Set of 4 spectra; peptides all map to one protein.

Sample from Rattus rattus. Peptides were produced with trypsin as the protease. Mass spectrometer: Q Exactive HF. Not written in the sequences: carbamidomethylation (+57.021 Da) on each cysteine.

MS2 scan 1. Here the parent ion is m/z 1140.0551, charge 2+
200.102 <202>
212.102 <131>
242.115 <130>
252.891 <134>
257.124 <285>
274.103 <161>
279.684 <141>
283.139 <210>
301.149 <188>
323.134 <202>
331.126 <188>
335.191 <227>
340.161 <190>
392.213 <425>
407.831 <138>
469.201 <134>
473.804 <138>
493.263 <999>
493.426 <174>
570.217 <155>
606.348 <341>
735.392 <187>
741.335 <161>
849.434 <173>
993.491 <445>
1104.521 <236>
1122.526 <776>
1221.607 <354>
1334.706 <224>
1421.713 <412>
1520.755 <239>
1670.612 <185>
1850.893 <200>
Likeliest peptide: TAQGAGSADVSLVEGSNEITGSTK
Reliability: 0.99
Peak assignments:
int. AQ: 200.10
int. AQG: 257.12
int. SAD: 274.10
b3-H2O: 283.14
b3: 301.15
int. SNE: 331.13
y3: 335.19
b4-H2O: 340.16
y4: 392.21
b6-NH3: 469.20
y5: 493.26
y6: 606.35
y7: 735.39
y8: 849.43
y10: 993.49
y11-H2O: 1104.52
y11: 1122.53
y12: 1221.61
y13: 1334.71
y14: 1421.71
y15: 1520.76
y19: 1850.89

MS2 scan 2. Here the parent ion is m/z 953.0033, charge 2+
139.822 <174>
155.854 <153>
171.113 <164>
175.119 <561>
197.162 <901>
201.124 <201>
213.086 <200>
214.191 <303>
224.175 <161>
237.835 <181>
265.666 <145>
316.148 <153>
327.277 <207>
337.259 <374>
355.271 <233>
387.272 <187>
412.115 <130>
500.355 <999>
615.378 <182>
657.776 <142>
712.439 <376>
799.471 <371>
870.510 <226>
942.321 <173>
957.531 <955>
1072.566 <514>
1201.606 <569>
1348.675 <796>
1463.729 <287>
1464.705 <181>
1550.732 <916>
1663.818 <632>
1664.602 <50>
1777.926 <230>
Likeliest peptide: KILSDFEDSASPDLLVR
Reliability: 0.99
Peak assignments:
y1: 175.12
int. LS: 201.12
int. PD: 213.09
a2: 214.19
b2-H2O: 224.18
int. LSD: 316.15
a3: 327.28
b3-H2O: 337.26
b3: 355.27
y3: 387.27
y4: 500.36
y5: 615.38
y6: 712.44
y7: 799.47
y8: 870.51
y9: 957.53
y10: 1072.57
y11: 1201.61
y12: 1348.68
y14: 1550.73
y15: 1663.82

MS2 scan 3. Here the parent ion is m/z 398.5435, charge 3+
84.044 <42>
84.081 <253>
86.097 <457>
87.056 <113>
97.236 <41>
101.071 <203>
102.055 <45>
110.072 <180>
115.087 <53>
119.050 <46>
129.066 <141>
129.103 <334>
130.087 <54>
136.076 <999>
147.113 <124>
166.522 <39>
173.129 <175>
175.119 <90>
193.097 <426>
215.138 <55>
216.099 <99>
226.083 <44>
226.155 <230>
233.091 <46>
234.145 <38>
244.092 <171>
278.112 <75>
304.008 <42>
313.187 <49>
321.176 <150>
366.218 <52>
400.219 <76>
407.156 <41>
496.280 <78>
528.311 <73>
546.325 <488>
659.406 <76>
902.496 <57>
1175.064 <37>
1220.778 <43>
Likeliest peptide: AGYNEIPKSSK
Reliability: 0.99
Peak assignments:
immonium E-H2O: 84.04
immonium K-NH3: 84.08
immonium L/I: 86.10
immonium N: 87.06
a2: 101.07
immonium E: 102.06
b2: 129.07
y1-H2O: 129.10
y1-NH3: 130.09
immonium Y: 136.08
y1: 147.11
int. NE-CO: 216.10
int. NE-H2O: 226.08
int. PK: 226.16
y2: 234.15
int. NE: 244.09
int. YN: 278.11
int. PKS: 313.19
y3: 321.18
int. PKSS: 400.22
int. YNE: 407.16
y5-H2O: 528.31
y5: 546.33
y6: 659.41
y8: 902.50

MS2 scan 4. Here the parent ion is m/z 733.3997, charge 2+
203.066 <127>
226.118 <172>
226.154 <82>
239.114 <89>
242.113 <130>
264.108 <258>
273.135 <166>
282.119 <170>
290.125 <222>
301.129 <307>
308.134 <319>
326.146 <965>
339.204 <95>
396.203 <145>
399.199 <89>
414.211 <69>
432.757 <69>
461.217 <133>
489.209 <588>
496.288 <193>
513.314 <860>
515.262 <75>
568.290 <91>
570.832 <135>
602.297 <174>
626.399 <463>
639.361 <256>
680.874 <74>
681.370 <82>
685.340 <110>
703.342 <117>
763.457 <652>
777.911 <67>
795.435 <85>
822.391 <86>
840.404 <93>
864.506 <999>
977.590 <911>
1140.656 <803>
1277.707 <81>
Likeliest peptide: STHYLTHLPQIR
Reliability: 0.99
Peak assignments:
int. PQ: 226.12
int. TH: 239.11
int. HY-CO: 273.14
int. HY: 301.13
b3-H2O: 308.13
b3: 326.15
int. LPQ: 339.20
int. HYL: 414.21
y7²⁺: 432.76
a4: 461.22
b4: 489.21
y4-NH3: 496.29
y4: 513.31
int. THYL: 515.26
y9²⁺: 570.83
b5: 602.30
y5: 626.40
y10²⁺: 639.36
y11-H2O²⁺: 680.87
y11-NH3²⁺: 681.37
b6-H2O: 685.34
b6: 703.34
y6: 763.46
b7-H2O: 822.39
b7: 840.40
y7: 864.51
y8: 977.59
y9: 1140.66
y10: 1277.71

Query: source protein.
Matrix extracellular phosphoglycoprotein (Mepe, Q9ES02, Rattus norvegicus).

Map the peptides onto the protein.
STHYLTHLPQIR (141-152), KILSDFEDSASPDLLVR (153-169), TAQGAGSADVSLVEGSNEITGSTK (244-267), AGYNEIPKSSK (315-325).

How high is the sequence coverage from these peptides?
64 of 435 residues covered (15%).